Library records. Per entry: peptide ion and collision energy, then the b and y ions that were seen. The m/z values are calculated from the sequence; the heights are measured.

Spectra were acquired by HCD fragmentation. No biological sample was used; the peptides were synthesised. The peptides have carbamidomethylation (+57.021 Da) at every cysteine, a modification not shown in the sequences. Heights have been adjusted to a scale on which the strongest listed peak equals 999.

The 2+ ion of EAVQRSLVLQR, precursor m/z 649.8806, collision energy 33
175.12 (868) y1; 201.09 (342) b2; 300.16 (66) b3; 303.18 (158) y2; 416.26 (263) y3; 436.28 (39) y7 2+; 500.31 (92) y8 2+; 515.33 (171) y4; 549.84 (66) y9 2+; 584.32 (158) b5;
585.36 (999) y10 2+; 628.41 (145) y5; 671.35 (92) b6; 715.45 (644) y6; 784.43 (223) b7; 883.50 (552) b8; 996.58 (381) b9; 1124.64 (381) b10

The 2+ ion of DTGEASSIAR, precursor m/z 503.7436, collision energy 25
175.12 (30) y1; 217.08 (410) b2; 246.16 (70) y2; 274.10 (60) b3; 359.24 (50) y3; 367.20 (10) y7 2+; 395.71 (40) y8 2+; 403.15 (180) b4; 446.27 (160) y4; 474.18 (90) b5;
533.30 (549) y5; 561.22 (20) b6; 604.34 (859) y6; 733.38 (180) y7; 790.41 (999) y8

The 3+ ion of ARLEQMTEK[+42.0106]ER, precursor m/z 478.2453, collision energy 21
175.12 (50) y1; 228.15 (20) b2; 235.64 (20) b4 2+; 237.64 (30) y3 2+; 299.67 (220) b5 2+; 302.16 (60) y4 2+; 304.16 (140) y2; 341.23 (20) b3; 352.68 (290) y5 2+; 365.19 (80) b6 2+;
415.71 (270) b7 2+; 418.20 (100) y6 2+; 470.27 (210) b4; 474.27 (480) y3; 480.23 (20) b8 2+; 598.33 (839) b5; 603.31 (879) y4; 704.36 (999) y5; 729.37 (380) b6; 830.42 (70) b7;
835.40 (170) y6; 959.46 (30) b8

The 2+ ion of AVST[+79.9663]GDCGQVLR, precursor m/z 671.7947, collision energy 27
171.11 (759) b2; 175.12 (350) y1; 258.14 (350) b3; 288.20 (370) y2; 387.27 (400) y3; 572.35 (509) y5; 586.74 (529) y10 2+; 611.21 (220) b6; 636.28 (170) y11 2+; 732.38 (679) y6;
847.41 (390) y7; 904.43 (999) y8; 1085.44 (170) y9; 1172.48 (539) y10

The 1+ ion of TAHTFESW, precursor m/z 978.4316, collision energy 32
205.10 (60) y1; 310.15 (999) b3; 411.20 (559) b4; 558.27 (150) b5; 669.29 (210) y5; 687.31 (380) b6; 774.34 (170) b7; 806.35 (350) y6

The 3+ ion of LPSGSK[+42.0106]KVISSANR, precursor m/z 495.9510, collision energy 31
175.12 (50) y1; 211.14 (91) b2; 289.16 (10) y2; 360.20 (40) y3; 370.72 (30) b7 2+; 420.25 (151) b8 2+; 437.76 (20) y8 2+; 447.23 (151) y4; 476.79 (10) b9 2+; 522.81 (40) y9 2+;
534.26 (766) y5; 566.33 (61) y10 2+; 594.84 (222) y11 2+; 612.34 (40) b6; 638.35 (999) y12 2+; 647.35 (565) y6; 686.88 (747) y13 2+; 740.43 (40) b7; 746.42 (313) y7; 839.50 (91) b8;
874.51 (121) y8

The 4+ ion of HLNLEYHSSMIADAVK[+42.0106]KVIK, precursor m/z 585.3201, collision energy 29
147.11 (460) y1; 251.15 (390) b2; 260.20 (210) y2; 329.24 (130) y5 2+; 359.27 (110) y3; 378.77 (190) y6 2+; 414.29 (559) y7 2+; 454.22 (230) b7 2+; 471.80 (130) y8 2+; 478.28 (70) b4;
487.36 (190) y4; 497.74 (150) b8 2+; 507.32 (50) y9 2+; 523.63 (130) y14 3+; 541.26 (340) b9 2+; 577.99 (230) y15 3+; 606.78 (529) b10 2+; 657.47 (639) y5; 658.70 (60) y17 3+; 663.32 (529) b11 2+;
672.90 (140) y12 2+; 693.69 (120) b18 3+; 696.71 (180) y18 3+; 698.84 (240) b12 2+; 716.42 (440) y13 2+; 731.39 (70) b19 3+; 734.40 (140) y19 3+; 756.35 (999) b13 2+; 756.53 (230) y6; 770.38 (250) b6;
784.95 (140) y14 2+; 791.87 (480) b14 2+; 827.57 (70) y7; 866.48 (60) y15 2+; 926.46 (130) b16 2+; 942.60 (220) y8; 1013.64 (150) y9

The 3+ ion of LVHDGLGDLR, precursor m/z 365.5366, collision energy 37
175.12 (250) y1; 288.20 (999) y2; 350.22 (40) b3; 403.23 (60) y3; 441.73 (30) y8 2+; 460.25 (170) y4; 465.25 (20) b4; 522.27 (60) b5; 573.34 (10) y5; 630.36 (80) y6;
745.38 (70) y7

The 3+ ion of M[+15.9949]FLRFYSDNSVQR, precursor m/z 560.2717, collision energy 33
175.12 (460) y1; 201.63 (20) y3 2+; 282.65 (140) b4 2+; 295.11 (120) b2; 303.18 (490) y2; 356.19 (20) b5 2+; 402.25 (490) y3; 408.20 (80) b3; 489.28 (809) y4; 564.30 (190) b4;
603.32 (999) y5; 636.31 (340) y10 2+; 692.85 (999) y11 2+; 711.36 (340) b5; 718.35 (539) y6; 766.39 (709) y12 2+; 805.38 (779) y7; 874.43 (140) b6; 961.46 (100) b7; 968.44 (120) y8;
1076.49 (160) b8; 1115.51 (140) y9

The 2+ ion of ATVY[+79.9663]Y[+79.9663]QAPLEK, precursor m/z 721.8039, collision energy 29
147.11 (210) y1; 173.09 (190) b2; 276.16 (110) y2; 486.29 (939) y4; 515.19 (130) b4; 557.33 (310) y5; 586.23 (130) y8 2+; 635.76 (939) y9 2+; 685.39 (170) y6; 686.29 (240) y10 2+;
928.42 (470) y7; 957.32 (40) b7; 1171.45 (999) y8; 1270.52 (180) y9

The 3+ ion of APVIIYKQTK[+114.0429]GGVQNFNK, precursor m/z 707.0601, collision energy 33
147.11 (180) y1; 169.10 (999) b2; 261.16 (380) y2; 268.17 (849) b3; 381.25 (280) b4; 408.22 (220) y3; 494.33 (110) b5; 522.27 (260) y4; 650.33 (200) y5; 731.89 (529) y12 2+;
813.42 (450) y13 2+; 863.44 (869) y8; 869.97 (470) y14 2+; 926.51 (649) y15 2+; 976.04 (450) y16 2+; 1105.57 (240) y9; 1206.62 (310) y10; 1334.68 (210) y11

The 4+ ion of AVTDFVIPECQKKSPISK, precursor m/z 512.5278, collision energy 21
171.11 (120) b2; 272.16 (10) b3; 434.57 (170) y11 3+; 472.26 (40) y12 3+; 506.27 (10) b13 3+; 534.26 (70) b5; 554.31 (50) y14 3+; 592.65 (20) y15 3+; 602.82 (10) y10 2+; 605.32 (20) b16 3+;
626.33 (340) y16 3+; 633.32 (190) b6; 634.33 (70) b17 3+; 651.35 (999) y11 2+; 659.36 (20) y17 3+; 707.89 (160) y12 2+; 757.42 (70) y13 2+; 830.96 (70) y14 2+

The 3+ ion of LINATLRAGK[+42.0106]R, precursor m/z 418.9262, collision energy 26
227.18 (30) b2; 422.26 (20) y7 2+; 457.78 (70) y8 2+; 514.80 (999) y9 2+; 571.34 (250) y10 2+

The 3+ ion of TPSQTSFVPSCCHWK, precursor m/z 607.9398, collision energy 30
147.11 (70) y1; 199.11 (50) b2; 333.19 (60) y2; 414.20 (70) b4; 439.18 (20) y6 2+; 470.25 (40) y3; 487.70 (749) y7 2+; 515.25 (50) b5; 537.24 (40) y8 2+; 602.28 (150) b6;
630.28 (80) y4; 704.81 (10) y11 2+; 749.35 (220) b7; 790.31 (90) y5; 812.36 (30) y13 2+; 848.41 (100) b8; 877.34 (180) y6; 974.40 (999) y7; 1073.47 (10) y8